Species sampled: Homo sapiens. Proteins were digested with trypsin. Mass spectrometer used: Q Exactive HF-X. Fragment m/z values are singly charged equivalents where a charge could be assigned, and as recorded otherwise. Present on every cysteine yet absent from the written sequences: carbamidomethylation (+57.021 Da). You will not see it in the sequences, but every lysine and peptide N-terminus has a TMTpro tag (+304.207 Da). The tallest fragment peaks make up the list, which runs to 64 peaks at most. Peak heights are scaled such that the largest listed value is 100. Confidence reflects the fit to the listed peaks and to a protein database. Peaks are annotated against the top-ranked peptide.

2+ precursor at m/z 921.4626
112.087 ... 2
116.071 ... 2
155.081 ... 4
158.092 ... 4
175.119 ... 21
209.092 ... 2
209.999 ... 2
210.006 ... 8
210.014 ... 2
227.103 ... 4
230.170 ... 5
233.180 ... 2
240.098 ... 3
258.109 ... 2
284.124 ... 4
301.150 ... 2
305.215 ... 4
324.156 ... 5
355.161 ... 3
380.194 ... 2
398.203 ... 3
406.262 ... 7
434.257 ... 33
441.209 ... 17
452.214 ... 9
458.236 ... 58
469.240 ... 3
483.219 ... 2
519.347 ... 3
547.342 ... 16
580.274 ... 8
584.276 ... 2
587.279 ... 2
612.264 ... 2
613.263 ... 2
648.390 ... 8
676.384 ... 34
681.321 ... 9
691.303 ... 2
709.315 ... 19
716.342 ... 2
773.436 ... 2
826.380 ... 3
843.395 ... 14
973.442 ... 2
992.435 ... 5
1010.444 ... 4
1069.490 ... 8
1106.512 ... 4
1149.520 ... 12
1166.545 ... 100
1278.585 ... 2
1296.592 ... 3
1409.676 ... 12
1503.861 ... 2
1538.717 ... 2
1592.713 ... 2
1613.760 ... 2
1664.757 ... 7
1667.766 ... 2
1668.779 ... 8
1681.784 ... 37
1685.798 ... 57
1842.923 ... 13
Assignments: {"y1 +R": 175.119, "y4 +PGE": 458.236, "y5 +E": 587.279, "y7 +QQ": 843.395, "y9 +PE": 1069.490, "y10 +P": 1166.545, "b1 +E": 434.257, "b2 +L": 547.342, "b3 +E": 676.384, "b4 +P": 773.436, "y1-NH3": 158.092, "y4-NH3": 441.209, "y10-NH3": 1149.520, "a1": 406.262, "a2": 519.347, "a3": 648.390, "PG internal": 155.081, "EP-H2O internal": 209.092, "EP internal": 227.103, "EQ-H2O internal": 240.098, "EQ internal": 258.109, "EPG internal": 284.124, "EPP internal": 324.156, "PEQ internal": 355.161, "PPEQ internal": 452.214, "PEQQ internal": 483.219, "PPEQQ internal": 580.274, "PEQQE internal": 612.264, "PPEQQE internal": 709.315, "immonium R-NH3": 112.087, "cleaved tag": 305.215}
Best hit: ELEPPEQQEPGER (99%)
Molecular formula: C72[13C]7H125N19[15N]2O29
Theoretical neutral mass: 1840.9128 Da
Precursor mass error: -1.1 ppm
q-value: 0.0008
From protein: Integrin alpha-7 (ITGA7, Q13683)
Taxon: Homo sapiens
Observed mass: 1840.911 Da
Residues whose order the peaks leave open: P5-E6, P10-E12